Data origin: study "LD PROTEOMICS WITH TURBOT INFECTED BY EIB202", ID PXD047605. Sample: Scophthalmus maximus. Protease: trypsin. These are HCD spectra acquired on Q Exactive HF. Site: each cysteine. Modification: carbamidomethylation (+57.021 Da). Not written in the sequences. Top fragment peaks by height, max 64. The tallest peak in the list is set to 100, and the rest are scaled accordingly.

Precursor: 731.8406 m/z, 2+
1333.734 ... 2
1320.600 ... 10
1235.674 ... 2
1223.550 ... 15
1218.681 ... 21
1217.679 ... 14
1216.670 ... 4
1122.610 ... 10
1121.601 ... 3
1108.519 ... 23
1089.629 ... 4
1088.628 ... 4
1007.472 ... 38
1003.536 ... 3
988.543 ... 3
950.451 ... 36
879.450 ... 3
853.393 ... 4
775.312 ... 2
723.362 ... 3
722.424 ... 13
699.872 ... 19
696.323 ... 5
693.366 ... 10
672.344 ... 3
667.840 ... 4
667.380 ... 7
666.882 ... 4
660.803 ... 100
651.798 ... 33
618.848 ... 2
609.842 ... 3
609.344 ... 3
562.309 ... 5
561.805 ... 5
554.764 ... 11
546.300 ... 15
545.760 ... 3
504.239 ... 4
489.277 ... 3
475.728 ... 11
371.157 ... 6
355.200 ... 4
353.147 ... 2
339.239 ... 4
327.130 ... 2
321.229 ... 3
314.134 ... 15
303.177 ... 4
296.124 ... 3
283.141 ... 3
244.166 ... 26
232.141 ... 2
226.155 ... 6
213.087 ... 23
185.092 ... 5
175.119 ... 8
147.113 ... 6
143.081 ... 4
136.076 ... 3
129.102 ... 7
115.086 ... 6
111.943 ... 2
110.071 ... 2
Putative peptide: AAPDTGPCFGSVQR
Confidence: 99%
Other contenders: none
Modified residues: only the fixed ones; Formula: C61H95N19O21S; Calculated mass: 1461.6671 Da; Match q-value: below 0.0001; Precursor neutral mass: 1461.667 Da; Residues whose order the peaks leave open: S11-V12
Peak labels: 175.119 y1; 303.177 y2; 489.277 y4; 546.300 y5; 693.366 y6; 853.393 y7; 950.451 y8; 475.728 y8++; 1007.472 y9; 504.239 y9++; 1108.519 y10; 554.764 y10++; 1223.550 y11; 1320.600 y12; 660.803 y12++; 696.323 y13++; 143.081 b2; 545.760 y10-H2O++; 651.798 y12-H2O++; 115.086 a2; 185.092 internal PD-CO; 213.087 internal PD; 296.124 internal PDT-H2O; 314.134 internal PDT; 371.157 internal PDTG